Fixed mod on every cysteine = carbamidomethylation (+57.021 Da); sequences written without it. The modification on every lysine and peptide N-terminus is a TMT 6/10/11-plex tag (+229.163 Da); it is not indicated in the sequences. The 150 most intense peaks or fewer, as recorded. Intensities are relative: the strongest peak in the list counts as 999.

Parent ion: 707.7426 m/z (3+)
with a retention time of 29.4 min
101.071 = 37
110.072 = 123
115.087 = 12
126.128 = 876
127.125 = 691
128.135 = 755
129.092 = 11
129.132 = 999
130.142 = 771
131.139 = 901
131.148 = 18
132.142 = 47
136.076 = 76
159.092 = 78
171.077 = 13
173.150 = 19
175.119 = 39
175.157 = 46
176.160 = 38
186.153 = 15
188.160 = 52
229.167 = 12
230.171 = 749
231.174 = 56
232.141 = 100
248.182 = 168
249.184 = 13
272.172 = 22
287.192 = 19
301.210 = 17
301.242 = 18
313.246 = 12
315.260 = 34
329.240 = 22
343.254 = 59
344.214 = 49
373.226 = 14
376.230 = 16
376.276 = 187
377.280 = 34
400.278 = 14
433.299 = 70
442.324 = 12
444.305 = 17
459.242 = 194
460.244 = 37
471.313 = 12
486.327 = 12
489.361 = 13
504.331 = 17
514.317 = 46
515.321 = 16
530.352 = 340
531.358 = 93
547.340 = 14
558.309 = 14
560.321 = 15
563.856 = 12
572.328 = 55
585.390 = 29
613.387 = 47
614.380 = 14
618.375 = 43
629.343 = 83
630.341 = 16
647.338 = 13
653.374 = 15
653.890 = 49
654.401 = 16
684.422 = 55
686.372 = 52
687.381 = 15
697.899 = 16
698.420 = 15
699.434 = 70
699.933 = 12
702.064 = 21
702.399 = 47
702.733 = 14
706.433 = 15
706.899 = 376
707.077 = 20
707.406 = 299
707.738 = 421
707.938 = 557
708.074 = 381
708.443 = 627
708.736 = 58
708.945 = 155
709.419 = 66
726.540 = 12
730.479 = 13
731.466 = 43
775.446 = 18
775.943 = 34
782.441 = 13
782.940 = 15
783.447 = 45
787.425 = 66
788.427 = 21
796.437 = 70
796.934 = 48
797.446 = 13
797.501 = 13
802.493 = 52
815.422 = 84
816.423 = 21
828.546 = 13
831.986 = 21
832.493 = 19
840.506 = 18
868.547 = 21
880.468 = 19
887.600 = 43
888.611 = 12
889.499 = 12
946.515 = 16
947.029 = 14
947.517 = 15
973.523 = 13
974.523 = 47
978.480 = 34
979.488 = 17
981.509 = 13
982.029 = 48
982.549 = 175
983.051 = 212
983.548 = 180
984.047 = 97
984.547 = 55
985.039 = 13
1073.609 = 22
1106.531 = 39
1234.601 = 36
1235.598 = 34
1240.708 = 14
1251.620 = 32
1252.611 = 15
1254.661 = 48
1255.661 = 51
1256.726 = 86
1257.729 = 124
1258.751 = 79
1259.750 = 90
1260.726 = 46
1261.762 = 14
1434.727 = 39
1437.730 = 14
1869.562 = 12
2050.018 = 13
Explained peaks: y1 = 376.276 | y2 = 433.299 | y3 = 530.352 | y4 = 887.600 | y4++ = 444.305 | y7++ = 653.890 | y9++ = 775.446 | y10++ = 831.986 | y11++ = 889.499 | b1 = 344.214 | b2 = 459.242 | b3 = 572.328 | b4 = 629.343 | b5 = 815.422 | b6 = 978.480 | b7 = 1106.531 | b8 = 1234.601 | b9++ = 796.437 | y6-NH3++ = 563.856 | b9-H2O++ = 787.425 | precursor-NH3+++ = 702.064 | precursor+++ = 707.738 | internal-QQK = 614.380 | Imm-Q = 101.071 | Imm-Y = 136.076 | Imm-W = 159.092 | intact tag = 230.171 | reporter ion = 126.128 | reporter ion = 127.125 | reporter ion = 128.135 | reporter ion = 129.132 | reporter ion = 130.142 | reporter ion = 131.139 | reporter ion = 131.148 | reporter ion 13C = 132.142 | intact tag 13C = 231.174 | y1 13C = 377.280 | b2 13C = 460.244 | y3 13C = 531.358 | b4 13C = 630.341 | precursor-NH3+++ 13C = 702.399 | precursor-NH3+++ 13C2 = 702.733 | precursor+++ 13C = 708.074 | b9++ 13C = 796.934 | b5 13C = 816.423 | y10++ 13C = 832.493 | b6 13C = 979.488 | b8 13C = 1235.598
Match: NDLGWYQQKPGK 99%
Elemental formula: C89[13C]12H156N21[15N]3O25 | Cleavages seen: 11 of 11 | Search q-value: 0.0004 | Order taken from the database: none

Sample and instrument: The material is from Homo sapiens. Conditions of this sample: run type: fraction series; material: synovial tissue; mixed groups: rheumatoid arthritis pools and osteoarthritis pools; extract: high pH reversed-phase peptide fraction. The proteins were cleaved with trypsin. Instrument = Q Exactive; fragmentation = HCD.